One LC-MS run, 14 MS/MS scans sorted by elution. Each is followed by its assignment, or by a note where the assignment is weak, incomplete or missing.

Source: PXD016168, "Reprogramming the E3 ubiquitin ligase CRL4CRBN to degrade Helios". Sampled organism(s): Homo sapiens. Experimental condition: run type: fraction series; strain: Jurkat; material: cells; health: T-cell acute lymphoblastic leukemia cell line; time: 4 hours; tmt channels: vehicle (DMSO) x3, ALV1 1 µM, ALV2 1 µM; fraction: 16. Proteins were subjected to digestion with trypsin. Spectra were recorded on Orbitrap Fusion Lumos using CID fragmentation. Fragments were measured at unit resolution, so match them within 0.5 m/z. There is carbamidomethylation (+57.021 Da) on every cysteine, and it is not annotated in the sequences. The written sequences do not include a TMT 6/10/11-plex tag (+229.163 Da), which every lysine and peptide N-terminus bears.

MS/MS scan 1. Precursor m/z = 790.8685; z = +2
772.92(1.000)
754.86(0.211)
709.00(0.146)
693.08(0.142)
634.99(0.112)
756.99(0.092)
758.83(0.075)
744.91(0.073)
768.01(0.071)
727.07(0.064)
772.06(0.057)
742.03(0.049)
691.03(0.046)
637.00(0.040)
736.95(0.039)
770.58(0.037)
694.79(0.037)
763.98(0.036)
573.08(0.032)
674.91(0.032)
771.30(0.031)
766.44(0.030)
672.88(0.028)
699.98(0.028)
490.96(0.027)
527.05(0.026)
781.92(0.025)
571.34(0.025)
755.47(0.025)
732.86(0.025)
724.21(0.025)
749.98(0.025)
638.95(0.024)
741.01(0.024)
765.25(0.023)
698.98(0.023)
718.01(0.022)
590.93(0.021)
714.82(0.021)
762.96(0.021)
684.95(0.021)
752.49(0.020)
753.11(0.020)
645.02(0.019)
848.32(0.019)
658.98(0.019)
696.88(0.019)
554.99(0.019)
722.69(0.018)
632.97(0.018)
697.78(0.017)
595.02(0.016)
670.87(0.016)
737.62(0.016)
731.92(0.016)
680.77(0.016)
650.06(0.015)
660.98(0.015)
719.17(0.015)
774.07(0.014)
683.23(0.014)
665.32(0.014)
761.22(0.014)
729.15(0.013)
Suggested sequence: not identified

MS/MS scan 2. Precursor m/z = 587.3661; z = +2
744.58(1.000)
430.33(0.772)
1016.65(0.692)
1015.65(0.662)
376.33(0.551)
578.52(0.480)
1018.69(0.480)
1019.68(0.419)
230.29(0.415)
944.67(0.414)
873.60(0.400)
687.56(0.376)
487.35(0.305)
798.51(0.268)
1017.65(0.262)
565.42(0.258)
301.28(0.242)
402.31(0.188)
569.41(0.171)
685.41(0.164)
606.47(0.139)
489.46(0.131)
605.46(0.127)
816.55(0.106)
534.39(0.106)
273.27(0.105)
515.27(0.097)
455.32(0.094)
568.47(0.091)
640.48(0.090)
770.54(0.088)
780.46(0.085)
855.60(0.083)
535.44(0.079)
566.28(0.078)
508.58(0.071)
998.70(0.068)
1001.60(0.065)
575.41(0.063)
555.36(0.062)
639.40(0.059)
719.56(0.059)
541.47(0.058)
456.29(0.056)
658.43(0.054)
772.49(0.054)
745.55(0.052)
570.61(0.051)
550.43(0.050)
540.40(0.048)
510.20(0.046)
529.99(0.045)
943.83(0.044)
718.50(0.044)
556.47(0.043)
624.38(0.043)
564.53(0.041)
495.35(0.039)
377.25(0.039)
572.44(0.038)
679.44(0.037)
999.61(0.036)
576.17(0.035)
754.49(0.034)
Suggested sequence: AEGPTIK (prob. 65%)
Peak annotations: [(376.33, "y1+"), (489.46, "y2+"), (687.56, "y4+"), (744.58, "y5+"), (873.60, "y6+"), (301.28, "b1+"), (430.33, "b2+"), (487.35, "b3+"), (685.41, "b5+"), (798.51, "b6+"), (572.44, "y3-H2O+"), (855.60, "y6-H2O+"), (780.46, "b6-H2O+"), (273.27, "a1+"), (402.31, "a2+"), (770.54, "a6+"), (578.52, "parent-H2O++"), (377.25, "y1+ isotope"), (745.55, "y5+ isotope")]

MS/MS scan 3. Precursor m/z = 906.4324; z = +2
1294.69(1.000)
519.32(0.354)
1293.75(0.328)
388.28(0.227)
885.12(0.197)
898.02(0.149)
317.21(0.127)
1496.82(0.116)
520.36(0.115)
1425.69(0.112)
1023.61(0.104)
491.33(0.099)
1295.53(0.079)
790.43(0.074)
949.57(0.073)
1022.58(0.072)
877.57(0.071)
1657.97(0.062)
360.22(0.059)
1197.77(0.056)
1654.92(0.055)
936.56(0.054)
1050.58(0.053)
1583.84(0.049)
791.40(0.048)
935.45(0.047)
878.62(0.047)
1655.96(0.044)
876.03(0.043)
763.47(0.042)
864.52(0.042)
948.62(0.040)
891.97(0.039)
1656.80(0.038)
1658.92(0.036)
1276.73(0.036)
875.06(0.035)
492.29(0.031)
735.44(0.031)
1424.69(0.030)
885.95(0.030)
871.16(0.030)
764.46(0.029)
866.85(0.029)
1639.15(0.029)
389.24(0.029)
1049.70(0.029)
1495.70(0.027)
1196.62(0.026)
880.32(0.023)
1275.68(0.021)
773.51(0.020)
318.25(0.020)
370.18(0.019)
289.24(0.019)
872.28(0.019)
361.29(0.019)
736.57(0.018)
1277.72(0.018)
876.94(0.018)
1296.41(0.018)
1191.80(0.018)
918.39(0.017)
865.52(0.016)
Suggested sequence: unassigned

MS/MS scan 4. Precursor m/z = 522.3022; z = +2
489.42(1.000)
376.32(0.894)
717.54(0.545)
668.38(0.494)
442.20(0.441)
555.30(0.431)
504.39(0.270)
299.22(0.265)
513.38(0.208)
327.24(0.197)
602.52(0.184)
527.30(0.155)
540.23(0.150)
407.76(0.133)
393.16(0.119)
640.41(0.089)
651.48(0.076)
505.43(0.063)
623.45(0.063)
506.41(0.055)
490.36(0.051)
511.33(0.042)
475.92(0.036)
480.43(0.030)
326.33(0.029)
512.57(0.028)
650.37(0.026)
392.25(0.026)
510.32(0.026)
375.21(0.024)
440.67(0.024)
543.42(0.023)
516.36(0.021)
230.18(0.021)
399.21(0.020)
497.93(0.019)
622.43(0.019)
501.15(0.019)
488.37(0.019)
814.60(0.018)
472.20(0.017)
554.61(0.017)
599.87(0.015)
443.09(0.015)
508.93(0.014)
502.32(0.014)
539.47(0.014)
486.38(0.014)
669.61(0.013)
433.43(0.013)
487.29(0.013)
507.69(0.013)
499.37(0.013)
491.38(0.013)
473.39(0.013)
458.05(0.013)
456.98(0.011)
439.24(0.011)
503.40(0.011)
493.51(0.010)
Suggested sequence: not identified

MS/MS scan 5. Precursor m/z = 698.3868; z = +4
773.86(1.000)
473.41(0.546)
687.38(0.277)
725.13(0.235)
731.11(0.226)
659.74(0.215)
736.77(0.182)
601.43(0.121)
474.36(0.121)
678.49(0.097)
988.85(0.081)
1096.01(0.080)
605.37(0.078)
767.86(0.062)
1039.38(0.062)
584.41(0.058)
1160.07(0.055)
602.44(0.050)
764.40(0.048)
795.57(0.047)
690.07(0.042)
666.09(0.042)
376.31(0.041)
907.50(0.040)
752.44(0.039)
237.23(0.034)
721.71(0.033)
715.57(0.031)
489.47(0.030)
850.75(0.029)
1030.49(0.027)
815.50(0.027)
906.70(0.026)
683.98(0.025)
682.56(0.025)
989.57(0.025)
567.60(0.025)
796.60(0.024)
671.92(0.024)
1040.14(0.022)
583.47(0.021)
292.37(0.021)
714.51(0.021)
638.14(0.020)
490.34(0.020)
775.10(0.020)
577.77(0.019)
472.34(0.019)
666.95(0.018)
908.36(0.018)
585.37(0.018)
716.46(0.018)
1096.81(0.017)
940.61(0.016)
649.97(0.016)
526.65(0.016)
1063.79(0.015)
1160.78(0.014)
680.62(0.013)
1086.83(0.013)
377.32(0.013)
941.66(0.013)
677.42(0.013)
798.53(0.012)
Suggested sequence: no peptide assigned

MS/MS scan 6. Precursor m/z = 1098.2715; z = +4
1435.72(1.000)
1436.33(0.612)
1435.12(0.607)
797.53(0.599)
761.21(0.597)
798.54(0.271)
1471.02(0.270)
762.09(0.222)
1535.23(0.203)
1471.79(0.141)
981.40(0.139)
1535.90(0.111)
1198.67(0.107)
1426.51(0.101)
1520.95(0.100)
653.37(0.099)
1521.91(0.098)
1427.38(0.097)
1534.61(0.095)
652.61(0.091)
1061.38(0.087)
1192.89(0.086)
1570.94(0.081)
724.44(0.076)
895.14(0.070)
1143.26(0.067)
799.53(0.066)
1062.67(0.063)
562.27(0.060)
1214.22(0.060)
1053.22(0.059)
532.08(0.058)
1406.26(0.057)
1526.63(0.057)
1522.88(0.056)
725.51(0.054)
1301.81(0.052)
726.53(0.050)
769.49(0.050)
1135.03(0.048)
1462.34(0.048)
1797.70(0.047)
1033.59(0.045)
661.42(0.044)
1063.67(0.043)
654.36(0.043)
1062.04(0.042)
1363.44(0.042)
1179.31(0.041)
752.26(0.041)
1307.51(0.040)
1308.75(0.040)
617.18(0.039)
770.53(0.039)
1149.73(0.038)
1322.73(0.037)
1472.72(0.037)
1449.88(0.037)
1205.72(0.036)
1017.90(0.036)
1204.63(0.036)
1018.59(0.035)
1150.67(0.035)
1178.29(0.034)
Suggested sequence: unidentified

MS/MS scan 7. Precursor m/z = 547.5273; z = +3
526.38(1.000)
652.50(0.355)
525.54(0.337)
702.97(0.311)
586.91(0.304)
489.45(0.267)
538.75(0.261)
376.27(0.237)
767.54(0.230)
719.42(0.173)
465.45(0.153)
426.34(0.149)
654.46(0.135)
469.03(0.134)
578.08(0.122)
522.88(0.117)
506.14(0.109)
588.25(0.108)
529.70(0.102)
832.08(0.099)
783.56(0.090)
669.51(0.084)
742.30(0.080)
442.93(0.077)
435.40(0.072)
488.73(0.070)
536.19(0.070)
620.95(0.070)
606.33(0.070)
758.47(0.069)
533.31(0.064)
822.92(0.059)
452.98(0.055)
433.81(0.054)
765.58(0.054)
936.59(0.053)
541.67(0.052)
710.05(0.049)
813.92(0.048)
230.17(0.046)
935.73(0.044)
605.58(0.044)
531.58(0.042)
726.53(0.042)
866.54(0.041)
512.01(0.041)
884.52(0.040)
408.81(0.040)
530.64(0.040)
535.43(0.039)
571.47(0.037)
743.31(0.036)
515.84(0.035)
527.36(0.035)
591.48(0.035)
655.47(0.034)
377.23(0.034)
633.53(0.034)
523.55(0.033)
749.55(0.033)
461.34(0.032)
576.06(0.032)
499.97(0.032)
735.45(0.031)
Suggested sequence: not identified

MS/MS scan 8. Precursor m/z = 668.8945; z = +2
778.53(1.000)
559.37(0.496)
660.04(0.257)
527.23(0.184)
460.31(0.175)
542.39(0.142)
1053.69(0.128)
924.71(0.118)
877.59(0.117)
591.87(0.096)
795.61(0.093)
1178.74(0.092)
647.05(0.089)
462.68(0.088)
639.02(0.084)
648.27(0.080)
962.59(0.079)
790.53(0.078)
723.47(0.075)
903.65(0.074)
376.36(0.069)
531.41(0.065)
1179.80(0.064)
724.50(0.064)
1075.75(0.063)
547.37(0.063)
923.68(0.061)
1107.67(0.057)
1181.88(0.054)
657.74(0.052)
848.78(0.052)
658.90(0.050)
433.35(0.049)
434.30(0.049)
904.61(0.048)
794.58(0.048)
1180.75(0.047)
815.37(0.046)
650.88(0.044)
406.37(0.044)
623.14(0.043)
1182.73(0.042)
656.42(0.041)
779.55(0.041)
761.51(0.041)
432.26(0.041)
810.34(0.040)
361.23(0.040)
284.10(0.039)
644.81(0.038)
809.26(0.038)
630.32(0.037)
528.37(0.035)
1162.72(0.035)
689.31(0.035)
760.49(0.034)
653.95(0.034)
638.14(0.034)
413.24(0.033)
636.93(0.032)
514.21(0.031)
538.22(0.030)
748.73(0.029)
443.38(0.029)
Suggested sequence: GFITLSNLSR (prob. 95%)
Mods: only the fixed ones; Theoretical neutral mass: 1335.7713 Da; Precursor mass error: +2.3 ppm; Matched intensity: 24%; Species: Homo sapiens
Peak annotations: [(790.53, "y7+"), (903.65, "y8+"), (434.30, "b2+"), (547.37, "b3+"), (761.51, "b5+"), (962.59, "b7+"), (1075.75, "b8+"), (1162.72, "b9+"), (559.37, "y5-NH3+"), (406.37, "a2+"), (660.04, "parent-H2O++"), (904.61, "y8+ isotope")]

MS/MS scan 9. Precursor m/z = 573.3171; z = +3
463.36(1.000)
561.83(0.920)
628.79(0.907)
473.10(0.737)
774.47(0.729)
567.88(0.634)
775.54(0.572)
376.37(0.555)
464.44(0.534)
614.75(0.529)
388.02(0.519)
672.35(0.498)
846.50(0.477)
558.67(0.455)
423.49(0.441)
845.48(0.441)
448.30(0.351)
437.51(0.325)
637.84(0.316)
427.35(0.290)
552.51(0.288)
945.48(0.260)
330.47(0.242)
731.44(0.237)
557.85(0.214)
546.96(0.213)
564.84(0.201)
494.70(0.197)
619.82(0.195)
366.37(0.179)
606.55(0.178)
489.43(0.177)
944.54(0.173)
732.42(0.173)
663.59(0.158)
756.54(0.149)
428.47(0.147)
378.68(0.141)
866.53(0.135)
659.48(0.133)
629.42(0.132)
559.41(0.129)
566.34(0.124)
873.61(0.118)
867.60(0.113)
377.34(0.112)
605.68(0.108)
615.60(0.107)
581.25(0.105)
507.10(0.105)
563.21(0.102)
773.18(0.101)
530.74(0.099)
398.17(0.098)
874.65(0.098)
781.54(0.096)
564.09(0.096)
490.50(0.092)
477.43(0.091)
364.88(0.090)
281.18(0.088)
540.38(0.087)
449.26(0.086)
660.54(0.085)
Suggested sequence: not identified

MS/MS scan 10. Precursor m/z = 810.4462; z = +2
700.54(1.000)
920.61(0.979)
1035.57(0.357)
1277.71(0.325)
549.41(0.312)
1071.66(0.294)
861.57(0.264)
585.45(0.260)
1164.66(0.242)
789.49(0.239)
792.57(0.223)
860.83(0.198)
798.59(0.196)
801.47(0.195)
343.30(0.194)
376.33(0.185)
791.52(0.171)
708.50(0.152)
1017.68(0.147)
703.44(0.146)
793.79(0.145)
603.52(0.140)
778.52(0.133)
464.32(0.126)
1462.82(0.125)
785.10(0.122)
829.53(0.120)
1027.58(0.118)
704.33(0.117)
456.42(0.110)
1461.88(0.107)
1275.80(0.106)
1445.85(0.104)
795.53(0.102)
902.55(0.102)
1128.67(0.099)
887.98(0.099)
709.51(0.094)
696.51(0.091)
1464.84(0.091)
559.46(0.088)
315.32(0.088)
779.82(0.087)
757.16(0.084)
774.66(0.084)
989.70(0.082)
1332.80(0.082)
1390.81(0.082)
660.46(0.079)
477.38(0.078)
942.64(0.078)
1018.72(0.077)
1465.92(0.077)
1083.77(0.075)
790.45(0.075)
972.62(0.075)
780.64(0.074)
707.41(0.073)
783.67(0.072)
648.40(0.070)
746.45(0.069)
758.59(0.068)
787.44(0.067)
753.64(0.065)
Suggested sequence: no peptide assigned

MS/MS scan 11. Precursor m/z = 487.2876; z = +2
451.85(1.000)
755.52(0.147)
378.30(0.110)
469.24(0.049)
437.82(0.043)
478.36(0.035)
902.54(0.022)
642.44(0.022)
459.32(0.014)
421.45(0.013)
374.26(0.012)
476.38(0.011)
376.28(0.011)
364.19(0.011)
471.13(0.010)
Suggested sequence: no confident match

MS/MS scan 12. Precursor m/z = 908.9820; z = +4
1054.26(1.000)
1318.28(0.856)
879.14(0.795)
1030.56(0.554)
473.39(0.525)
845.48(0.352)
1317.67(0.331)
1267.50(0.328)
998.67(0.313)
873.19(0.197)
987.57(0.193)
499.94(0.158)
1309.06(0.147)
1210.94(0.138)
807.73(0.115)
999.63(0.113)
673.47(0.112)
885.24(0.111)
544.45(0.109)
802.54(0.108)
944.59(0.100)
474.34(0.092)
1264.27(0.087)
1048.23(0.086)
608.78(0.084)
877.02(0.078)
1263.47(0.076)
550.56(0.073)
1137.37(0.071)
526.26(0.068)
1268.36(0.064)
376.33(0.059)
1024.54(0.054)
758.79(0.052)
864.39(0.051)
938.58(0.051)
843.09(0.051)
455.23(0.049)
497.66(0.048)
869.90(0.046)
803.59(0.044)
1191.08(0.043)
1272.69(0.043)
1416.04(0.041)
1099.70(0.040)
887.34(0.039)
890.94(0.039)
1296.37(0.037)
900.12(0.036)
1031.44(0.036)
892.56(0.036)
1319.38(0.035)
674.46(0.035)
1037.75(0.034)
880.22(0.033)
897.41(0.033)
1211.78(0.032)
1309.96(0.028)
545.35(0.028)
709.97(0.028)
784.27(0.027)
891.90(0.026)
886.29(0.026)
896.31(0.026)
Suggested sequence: unidentified

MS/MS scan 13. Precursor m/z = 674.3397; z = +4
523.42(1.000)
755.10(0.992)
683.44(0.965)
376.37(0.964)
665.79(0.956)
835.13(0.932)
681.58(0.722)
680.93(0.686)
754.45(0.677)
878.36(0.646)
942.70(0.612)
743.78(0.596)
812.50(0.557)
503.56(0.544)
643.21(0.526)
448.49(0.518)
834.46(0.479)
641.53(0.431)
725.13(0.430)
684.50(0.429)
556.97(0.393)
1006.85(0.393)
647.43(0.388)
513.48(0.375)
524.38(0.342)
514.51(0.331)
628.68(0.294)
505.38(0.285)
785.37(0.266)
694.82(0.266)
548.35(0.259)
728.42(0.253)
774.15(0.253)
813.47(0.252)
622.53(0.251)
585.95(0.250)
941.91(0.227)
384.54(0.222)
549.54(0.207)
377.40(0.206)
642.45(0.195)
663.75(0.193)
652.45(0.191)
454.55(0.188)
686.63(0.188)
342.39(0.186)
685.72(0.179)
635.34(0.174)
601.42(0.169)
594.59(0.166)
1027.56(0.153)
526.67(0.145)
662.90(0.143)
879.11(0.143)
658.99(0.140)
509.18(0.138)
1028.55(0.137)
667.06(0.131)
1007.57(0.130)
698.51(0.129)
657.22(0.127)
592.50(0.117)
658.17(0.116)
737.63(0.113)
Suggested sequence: unidentified

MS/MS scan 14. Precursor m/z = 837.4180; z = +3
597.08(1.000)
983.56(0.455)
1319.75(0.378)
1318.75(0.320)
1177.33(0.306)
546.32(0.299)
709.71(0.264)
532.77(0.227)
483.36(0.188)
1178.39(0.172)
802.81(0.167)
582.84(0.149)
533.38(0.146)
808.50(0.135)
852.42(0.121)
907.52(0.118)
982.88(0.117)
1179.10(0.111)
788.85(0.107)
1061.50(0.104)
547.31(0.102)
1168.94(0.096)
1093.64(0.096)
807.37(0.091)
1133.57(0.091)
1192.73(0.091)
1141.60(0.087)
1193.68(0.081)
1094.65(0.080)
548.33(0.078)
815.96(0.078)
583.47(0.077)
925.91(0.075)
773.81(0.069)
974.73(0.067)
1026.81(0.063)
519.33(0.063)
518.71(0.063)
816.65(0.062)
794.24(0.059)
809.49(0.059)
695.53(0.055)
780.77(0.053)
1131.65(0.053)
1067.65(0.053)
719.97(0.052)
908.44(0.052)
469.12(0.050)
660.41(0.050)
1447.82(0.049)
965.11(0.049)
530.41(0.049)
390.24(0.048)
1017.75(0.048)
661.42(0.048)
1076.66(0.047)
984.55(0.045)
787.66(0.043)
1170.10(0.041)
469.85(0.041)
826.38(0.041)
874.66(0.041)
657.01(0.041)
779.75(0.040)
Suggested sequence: no confident match